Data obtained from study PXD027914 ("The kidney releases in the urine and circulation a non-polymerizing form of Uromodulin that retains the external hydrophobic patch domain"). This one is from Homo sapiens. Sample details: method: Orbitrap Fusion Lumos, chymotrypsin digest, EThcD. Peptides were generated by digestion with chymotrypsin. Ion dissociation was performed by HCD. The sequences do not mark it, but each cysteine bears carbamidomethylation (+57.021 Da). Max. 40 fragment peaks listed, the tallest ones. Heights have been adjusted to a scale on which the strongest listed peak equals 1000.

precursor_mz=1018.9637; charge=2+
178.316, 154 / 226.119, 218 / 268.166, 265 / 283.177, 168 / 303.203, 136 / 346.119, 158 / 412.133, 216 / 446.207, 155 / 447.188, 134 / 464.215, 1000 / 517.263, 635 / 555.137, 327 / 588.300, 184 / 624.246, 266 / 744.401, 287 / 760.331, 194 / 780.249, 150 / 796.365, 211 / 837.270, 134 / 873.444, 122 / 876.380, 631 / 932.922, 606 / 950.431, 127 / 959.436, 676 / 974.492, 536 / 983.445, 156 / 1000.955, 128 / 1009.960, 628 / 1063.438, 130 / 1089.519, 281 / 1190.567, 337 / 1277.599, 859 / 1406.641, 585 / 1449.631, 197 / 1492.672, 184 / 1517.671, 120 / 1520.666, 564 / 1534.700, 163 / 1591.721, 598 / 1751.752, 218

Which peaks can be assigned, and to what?
  517.263 y5
  588.300 y6 +A
  744.401 y7 +R
  873.444 y8 +E
  974.492 y9 +T
  1089.519 y10 +D
  1190.567 y11 +T
  1277.599 y12 +S
  1406.641 y13 +E
  1534.700 y14 +Q
  1591.721 y15 +G
  796.365 y15(2+)
  1751.752 y16 +C
  876.380 y16(2+)
  932.922 y17(2+) +L
  983.445 y18(2+) +T
  446.207 b4
  760.331 b7 +GQE
  1063.438 b10 +STD
  1449.631 b13 +TER
  1520.666 b14 +A
  959.436 b18(2+)
  1517.671 y14-NH3
  268.166 b3-H2O
  950.431 b18-H2O(2+)
  1492.672 a14
  1009.960 precursor-H2O(2+)
  226.119 APG internal
  283.177 PGK internal
  346.119 CGQ internal

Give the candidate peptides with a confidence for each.
1. ATLCGQESTDTERAPGKDT: secure, 99%

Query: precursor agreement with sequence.
The m/z should be 1018.9631 in theory, so the error is +0.6 ppm.

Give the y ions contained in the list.
y5, y6, y7, y8, y9, y10, y11, y12, y13, y14, y15, y16, y17 and y18.

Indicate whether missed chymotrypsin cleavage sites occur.
The peptide has 1, after L3.

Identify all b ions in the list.
b4, b7, b10, b13, b14 and b18.